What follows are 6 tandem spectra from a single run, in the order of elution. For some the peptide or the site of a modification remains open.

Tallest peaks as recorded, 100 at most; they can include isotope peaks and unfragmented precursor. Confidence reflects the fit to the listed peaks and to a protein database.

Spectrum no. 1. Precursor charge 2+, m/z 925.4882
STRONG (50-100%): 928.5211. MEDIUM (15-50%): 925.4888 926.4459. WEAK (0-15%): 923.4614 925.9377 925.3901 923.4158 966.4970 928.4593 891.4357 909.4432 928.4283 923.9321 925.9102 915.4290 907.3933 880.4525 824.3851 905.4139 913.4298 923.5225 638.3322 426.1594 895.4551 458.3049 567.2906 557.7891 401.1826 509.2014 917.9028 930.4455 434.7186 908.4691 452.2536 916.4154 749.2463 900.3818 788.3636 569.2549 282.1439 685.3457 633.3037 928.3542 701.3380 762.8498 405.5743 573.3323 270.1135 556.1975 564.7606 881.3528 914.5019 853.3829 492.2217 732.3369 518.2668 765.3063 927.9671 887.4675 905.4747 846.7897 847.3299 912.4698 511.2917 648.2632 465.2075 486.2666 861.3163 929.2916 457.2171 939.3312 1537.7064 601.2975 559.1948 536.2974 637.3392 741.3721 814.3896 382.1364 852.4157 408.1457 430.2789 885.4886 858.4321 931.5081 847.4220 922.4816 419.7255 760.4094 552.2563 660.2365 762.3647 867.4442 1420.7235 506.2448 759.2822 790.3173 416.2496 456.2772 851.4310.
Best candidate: AALSHSATNLPQTQSPVK, probability 0.50; or VELRQRLMM[Oxidation]PEYLR, probability 0.05
What each peak is (first sequence): b6 = 567.29, b7 = 638.33, y8-NH3 = 867.44, parent(2+) = 925.49, b10 = 966.50, b14 = 1420.72

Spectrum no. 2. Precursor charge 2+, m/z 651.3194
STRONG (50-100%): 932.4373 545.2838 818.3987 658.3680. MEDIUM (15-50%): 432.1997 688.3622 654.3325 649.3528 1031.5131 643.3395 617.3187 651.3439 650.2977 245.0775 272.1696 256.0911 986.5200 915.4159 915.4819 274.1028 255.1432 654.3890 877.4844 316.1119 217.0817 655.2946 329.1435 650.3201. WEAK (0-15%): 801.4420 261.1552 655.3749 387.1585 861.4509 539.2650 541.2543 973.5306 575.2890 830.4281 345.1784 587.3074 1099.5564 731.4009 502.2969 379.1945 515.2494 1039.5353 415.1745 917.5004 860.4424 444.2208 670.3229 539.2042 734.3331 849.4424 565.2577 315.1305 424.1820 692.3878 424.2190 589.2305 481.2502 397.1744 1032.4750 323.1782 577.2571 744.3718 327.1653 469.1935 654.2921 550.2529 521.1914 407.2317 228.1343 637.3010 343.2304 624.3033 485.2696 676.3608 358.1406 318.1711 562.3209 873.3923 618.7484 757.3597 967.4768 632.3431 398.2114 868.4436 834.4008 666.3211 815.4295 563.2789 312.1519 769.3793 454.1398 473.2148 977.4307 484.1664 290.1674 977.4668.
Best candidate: DEAANLADQLNK, probability 0.99
What each peak is: a2 = 217.08, b2 = 245.08, y2 = 261.16, b3 = 316.11, b5-NH3 = 484.17, y4-NH3 = 485.27, y4 = 502.30, y5 = 617.32, y6 = 688.36, y7 = 801.44, y8 = 915.48, y9 = 986.52, y10-H2O = 1039.54

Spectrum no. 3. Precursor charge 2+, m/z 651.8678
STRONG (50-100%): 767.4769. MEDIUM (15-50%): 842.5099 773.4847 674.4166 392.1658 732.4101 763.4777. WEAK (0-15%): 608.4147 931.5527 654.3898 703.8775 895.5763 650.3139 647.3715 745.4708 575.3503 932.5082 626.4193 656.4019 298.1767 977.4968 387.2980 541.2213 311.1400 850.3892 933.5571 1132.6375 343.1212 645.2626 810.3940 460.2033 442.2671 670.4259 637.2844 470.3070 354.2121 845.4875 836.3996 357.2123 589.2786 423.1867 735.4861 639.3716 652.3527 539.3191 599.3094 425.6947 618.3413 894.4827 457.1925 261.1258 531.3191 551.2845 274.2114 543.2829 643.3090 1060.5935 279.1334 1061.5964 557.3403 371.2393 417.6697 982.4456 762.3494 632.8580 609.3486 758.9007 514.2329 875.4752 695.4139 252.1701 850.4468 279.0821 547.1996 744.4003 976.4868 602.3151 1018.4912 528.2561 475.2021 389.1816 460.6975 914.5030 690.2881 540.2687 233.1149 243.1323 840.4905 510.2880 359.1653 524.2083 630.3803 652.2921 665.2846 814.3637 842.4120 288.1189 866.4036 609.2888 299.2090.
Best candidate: EIESAVVTSVLR, probability 0.90
What each peak is: b2 = 243.13, y5-H2O = 557.34, y5 = 575.35, y6-H2O = 656.40, y6 = 674.42, y7 = 773.48, y9 = 931.55, y10 = 1060.59, y10 M+1 = 1061.60

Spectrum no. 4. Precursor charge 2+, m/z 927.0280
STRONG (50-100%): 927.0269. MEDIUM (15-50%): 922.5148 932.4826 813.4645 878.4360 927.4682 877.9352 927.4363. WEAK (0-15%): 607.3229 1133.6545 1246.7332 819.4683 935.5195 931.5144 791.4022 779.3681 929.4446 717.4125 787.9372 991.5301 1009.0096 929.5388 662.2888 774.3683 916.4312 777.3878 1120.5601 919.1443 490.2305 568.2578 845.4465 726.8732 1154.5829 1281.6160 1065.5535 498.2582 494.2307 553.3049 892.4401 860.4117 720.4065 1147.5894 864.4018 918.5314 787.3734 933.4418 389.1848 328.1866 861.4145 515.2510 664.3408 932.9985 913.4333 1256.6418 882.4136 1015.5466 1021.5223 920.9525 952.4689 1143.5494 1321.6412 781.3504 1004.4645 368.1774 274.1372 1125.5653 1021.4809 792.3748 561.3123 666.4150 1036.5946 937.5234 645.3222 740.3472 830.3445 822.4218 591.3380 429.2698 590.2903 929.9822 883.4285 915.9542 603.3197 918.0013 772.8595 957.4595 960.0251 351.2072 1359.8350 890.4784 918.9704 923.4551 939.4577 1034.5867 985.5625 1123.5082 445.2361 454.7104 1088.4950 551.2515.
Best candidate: VQHELLVVFASQLLEK, probability 0.90
What each peak is: b4 = 494.23, b5-NH3 = 590.29, b5 = 607.32, y6 = 717.41, b6 = 720.41, y14(2+) = 813.46, b7 = 819.47, b15-NH3(2+) = 845.45, b8 = 918.53, parent(2+) = 927.03, y8 = 935.52, y9 = 1034.59, y10 = 1133.65, y11 = 1246.73, y12 = 1359.84

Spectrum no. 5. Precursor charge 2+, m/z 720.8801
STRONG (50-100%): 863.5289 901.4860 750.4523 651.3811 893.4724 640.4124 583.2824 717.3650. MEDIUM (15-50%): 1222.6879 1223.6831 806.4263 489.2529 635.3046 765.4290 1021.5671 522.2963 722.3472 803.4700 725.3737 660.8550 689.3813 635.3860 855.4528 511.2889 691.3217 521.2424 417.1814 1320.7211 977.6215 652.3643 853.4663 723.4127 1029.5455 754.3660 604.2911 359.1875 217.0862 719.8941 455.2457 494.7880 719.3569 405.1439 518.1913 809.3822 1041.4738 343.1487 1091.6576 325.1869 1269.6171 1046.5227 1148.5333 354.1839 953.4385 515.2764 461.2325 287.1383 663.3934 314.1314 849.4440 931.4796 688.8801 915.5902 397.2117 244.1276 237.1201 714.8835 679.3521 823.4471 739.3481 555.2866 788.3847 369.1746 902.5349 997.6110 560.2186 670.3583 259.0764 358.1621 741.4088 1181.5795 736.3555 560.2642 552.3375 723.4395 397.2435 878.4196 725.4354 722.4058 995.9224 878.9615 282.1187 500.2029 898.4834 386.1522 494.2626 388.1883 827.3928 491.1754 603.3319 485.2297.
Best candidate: AM[Oxidation]MDILVSLIYR, probability 0.85
What each peak is: b5-H2O = 560.22, y10-NH3(2+) = 603.33, y5 = 651.38, b6 = 691.32, y6 = 750.45, y7 = 863.53, y9 = 1091.66, y10 = 1222.69, y10 M+1 = 1223.68

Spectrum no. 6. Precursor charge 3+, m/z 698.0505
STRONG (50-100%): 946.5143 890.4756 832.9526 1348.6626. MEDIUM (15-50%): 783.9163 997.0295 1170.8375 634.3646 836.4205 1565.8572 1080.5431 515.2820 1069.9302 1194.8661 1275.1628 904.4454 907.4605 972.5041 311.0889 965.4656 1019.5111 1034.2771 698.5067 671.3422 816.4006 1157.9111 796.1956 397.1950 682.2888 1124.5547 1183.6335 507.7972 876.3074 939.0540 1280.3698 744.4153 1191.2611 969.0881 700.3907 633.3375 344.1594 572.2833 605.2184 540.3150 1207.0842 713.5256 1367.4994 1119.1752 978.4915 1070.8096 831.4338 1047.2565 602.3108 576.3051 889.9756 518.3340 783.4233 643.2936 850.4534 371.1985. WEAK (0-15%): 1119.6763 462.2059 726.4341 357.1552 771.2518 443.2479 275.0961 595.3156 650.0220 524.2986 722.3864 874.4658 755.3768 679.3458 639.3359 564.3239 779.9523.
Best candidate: VTINVFLNILESDFRPSK, probability 0.90
What each peak is: internal ILES = 443.25, y5 = 634.36, y13(2+) = 783.42, y14(2+) = 832.95, y7 = 836.42, y15(2+) = 889.98, y16(2+) = 946.51, y8 = 965.47, y17(2+) = 997.03, y13 = 1565.86

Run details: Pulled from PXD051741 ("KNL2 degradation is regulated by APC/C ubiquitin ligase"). Species of origin: Arabidopsis thaliana. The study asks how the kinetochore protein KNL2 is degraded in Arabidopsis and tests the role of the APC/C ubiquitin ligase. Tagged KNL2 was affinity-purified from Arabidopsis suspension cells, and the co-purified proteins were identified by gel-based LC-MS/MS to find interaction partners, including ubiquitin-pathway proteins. Proteolytic enzyme: trypsin. Measured on maXis.